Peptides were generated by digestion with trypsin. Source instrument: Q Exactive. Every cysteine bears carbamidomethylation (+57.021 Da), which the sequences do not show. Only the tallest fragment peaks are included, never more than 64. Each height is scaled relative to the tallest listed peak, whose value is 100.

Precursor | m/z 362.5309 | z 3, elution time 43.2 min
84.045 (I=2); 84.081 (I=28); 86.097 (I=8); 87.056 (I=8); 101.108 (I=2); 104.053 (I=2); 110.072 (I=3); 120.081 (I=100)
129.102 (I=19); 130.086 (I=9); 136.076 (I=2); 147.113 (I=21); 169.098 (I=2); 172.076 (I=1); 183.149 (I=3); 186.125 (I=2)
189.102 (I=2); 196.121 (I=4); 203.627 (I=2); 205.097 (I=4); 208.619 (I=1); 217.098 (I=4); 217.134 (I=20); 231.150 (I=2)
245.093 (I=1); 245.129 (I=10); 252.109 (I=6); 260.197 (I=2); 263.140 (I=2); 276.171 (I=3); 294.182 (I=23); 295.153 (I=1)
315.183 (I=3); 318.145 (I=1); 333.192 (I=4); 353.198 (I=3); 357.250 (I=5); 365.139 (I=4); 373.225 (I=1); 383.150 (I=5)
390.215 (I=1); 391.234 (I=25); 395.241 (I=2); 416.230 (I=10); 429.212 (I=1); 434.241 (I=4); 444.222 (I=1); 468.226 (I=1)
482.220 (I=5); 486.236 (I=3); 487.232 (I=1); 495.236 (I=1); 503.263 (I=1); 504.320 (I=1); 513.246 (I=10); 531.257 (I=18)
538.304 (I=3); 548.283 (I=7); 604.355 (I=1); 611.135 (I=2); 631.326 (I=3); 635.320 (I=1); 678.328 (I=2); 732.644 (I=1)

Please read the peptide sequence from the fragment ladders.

The precursor at m/z 362.5309 with charge 3+ has a neutral mass of 1084.571 Da.

y series, reading in from the C-terminus, initial value water plus a proton (19.018):
y1 147.113: +128.095 = K
y2 294.182: +147.069 = F
y3 391.234: +97.052 = P
y4 538.304: +147.070 = F
From the last y ion up to MH+: 547.27 = residues left unassigned

Reading the b ions from the N-terminus, with a proton (1.007) as the start:
b2 186.125: +185.118 = a gap consistent with G + K
b3 333.192: +147.067 = F
b4 434.241: +101.049 = T
b5 548.283: +114.042 = N

Putting the steps together: [185.118 Da]FTNFPFK. This is not a full sequence.

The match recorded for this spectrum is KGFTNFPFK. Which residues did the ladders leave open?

185.118 = KG (calculated 185.116)
Whole peptide: calculated 1084.571 Da, measured 1084.571.

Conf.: 99%
Ions assigned: 84.081 is imm K-NH3; 87.056 is imm N; 101.108 is a1; 120.081 is imm F; 129.102 is y1-H2O; 130.086 is y1-NH3; 147.113 is y1; 169.098 is b2-NH3; 186.125 is b2; 196.121 is y3 2+; 205.097 is internal GF; 208.619 is b4-H2O 2+; 217.134 is internal FP-CO; 245.129 is internal FP; 276.171 is y2-H2O; 294.182 is y2; 315.183 is b3-H2O; 333.192 is b3; 373.225 is y3-H2O; 391.234 is y3; 416.230 is b4-H2O; 434.241 is b4; 531.257 is b5-NH3; 538.304 is y4; 548.283 is b5; 635.320 is y5-NH3; 678.328 is b6-NH3
Looks chimeric with: HNMVVFPLK, 3+, precursor 362.20. Ions: 252.109 is b2; 260.197 is y2; 357.250 is y3; 383.150 is b3; 482.220 is b4; 504.320 is y4